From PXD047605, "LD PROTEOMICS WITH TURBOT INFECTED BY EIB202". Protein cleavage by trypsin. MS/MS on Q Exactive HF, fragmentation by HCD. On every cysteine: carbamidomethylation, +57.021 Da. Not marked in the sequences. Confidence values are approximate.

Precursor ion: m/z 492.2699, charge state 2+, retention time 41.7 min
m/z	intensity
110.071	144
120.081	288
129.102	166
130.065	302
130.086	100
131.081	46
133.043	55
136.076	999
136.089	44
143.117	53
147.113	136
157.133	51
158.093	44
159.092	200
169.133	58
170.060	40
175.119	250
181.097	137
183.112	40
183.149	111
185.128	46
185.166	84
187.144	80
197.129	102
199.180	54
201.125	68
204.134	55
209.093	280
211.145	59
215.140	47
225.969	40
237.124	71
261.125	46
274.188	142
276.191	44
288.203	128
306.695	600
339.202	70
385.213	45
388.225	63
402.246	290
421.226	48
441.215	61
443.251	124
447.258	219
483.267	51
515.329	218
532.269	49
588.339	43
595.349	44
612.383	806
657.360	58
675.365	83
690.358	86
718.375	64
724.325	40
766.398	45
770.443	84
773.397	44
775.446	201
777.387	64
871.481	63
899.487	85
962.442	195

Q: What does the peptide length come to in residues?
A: Peptide length = 8 residues.

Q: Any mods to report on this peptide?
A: Yes; cyclisation to pyroglutamate on the N-terminus.

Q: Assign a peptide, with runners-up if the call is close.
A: {"[Gln->pyro-Glu]-QPYPLQVR": "99%"}

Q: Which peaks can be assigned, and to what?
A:
136.076,imm(Y)
158.093,y1-NH3
175.119,y1
181.097,a2
183.149,internal PL-CO
209.093,b2
211.145,internal PL
261.125,internal PY
274.188,y2
306.695,y5 2+
339.202,internal PLQ
388.225,y6 2+
402.246,y3
483.267,parent-H2O 2+
515.329,y4
612.383,y5
775.446,y6

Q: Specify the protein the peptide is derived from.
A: Endoplasmic reticulum membrane protein complex subunit 7 (F2P81_024333, A0A6A4RP76), residues 129 to 136; it is shared, with other genes numbering 2.